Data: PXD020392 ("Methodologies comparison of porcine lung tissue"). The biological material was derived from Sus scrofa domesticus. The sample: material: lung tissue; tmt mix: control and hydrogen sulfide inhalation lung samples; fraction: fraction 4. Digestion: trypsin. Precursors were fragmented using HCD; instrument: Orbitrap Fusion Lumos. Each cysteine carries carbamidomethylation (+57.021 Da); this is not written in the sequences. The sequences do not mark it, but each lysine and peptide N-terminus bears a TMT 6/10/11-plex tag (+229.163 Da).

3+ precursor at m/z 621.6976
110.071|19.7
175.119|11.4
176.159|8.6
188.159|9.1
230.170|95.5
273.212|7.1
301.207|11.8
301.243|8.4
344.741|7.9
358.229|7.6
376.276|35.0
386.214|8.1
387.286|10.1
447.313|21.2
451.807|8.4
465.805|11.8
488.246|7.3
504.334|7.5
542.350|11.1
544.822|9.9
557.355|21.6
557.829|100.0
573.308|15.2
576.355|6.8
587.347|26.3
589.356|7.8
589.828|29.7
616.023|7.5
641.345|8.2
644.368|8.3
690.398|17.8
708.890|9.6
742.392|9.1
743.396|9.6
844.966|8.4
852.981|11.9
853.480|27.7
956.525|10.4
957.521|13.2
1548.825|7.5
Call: TKIEQDNEAK - 99%
Molecular formula: C72[13C]12H142N17[15N]3O26
Monoisotopic mass: 1862.0718 Da
Precursor mass error: -0.4 ppm
Intensity explained: 37%
Backbone bonds with an ion: 6 of 9
Stretches of unproven order: T1-K2, I3-E4, Q5-D6
What each peak is:
230.170  intact tag
376.276  y1+
587.347  b6++
447.313  y2+
690.398  y4+
465.805  b4++
708.890  b8++
644.368  b7++
344.741  b2++
616.023  prec-NH3+++
576.355  y3+